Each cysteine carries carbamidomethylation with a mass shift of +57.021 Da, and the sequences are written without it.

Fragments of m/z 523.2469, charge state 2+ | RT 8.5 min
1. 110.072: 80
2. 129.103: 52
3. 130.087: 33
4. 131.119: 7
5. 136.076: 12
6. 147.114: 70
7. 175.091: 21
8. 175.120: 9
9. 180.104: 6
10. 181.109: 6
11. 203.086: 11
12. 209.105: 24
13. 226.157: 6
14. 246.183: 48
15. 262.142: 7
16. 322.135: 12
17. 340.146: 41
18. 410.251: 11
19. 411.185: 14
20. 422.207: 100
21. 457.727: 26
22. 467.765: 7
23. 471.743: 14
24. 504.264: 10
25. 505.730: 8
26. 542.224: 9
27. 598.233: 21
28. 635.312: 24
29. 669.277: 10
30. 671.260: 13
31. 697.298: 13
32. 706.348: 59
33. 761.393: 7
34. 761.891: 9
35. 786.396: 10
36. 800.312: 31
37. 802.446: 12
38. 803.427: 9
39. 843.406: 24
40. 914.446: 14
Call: MAHAMEEVK - 0.99
Mods: none
Theoretical neutral mass: 1044.4732 Da
Precursor error: +5.7 ppm
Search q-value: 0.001
Source protein: KH domain-containing, RNA-binding, signal transduction-associated protein 1 (KHDRBS1, Q07666)
Protein's organism: Homo sapiens
Residues the ladder does not order: none
Labelled peaks:
110.072	H immonium
129.103	y1-H2O
130.087	y1-NH3
147.114	y1
175.091	a2
181.109	internal AH-CO
203.086	b2
209.105	internal AH
246.183	y2
322.135	b3-H2O
340.146	b3
411.185	b4
422.207	y7^2+
457.727	y8^2+
504.264	y4
542.224	b5
635.312	y5
706.348	y6
800.312	b7
843.406	y7
914.446	y8

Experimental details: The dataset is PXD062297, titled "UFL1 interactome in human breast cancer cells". This sample is of Homo sapiens origin. The sample: strain: MDA-MB-231; material: cells; genotype: stable expression of Flag-UFL1; treatment: MG132; anti-Flag pull-down of Flag-UFL1; time: 6 h MG132; extract: anti-Flag immunoprecipitate, in-gel tryptic digest. Proteins were subjected to digestion with trypsin. How were the spectra acquired? On Q Exactive, using HCD.